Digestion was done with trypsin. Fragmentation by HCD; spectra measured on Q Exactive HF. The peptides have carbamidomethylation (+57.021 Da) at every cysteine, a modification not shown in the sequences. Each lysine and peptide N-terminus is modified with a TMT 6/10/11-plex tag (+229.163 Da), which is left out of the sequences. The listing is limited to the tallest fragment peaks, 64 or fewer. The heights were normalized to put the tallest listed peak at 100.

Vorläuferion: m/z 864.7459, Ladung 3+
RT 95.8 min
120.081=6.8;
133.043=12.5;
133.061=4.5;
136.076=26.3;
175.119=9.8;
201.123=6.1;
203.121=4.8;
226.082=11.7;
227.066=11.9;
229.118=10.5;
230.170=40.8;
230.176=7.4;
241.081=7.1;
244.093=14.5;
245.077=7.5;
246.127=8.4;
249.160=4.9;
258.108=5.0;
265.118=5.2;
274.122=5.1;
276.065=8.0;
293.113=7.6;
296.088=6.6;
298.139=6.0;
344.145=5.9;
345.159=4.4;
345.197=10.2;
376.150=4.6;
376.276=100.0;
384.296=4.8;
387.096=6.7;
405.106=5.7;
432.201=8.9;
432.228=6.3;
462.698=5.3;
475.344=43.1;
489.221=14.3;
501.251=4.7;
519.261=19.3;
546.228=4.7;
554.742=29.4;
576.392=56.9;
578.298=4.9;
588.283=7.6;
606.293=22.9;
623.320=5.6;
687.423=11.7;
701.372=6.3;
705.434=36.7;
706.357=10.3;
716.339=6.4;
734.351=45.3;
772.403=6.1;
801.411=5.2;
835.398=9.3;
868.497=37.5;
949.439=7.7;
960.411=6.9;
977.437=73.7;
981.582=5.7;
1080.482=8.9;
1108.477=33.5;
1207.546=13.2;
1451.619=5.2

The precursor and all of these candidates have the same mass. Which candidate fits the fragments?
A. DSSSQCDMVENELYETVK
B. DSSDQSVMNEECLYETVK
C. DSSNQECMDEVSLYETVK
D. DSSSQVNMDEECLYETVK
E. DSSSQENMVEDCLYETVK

Choice E, DSSSQENMVEDCLYETVK. Matched b and y fragment ions: 11 for A, 10 for B, 9 for C, 12 for D and 15 for E.

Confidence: 99%
Fragment annotation:
y1	376.276
b7	977.437
y3	576.392
b5	734.351
y2	475.344
whole tag	230.170
y5	868.497
y4	705.434
b8	1108.477
Imm-Y	136.076
b4	606.293
b3	519.261
EN internal	244.093
b9	1207.546
Imm-C(cam)	133.043
ED-H2O internal	227.066
EN-H2O internal	226.082
y4-H2O	687.423
VE internal	229.118
a5	706.357
b1	345.197
a8	1080.482
CL-CO internal	246.127
DC internal	276.065
a7	949.439
b4-H2O	588.283
YE internal	293.113
ED internal	245.077
b7-NH3	960.411
EDC-H2O internal	387.096
b5-H2O	716.339
b2	432.228
TV internal	201.123
VED internal	344.145
y6	981.582
EDC internal	405.106
b11	1451.619
YE-CO internal	265.118
CL internal	274.122
QE internal	258.108
a4	578.298
b3-H2O	501.251
NMV internal	345.159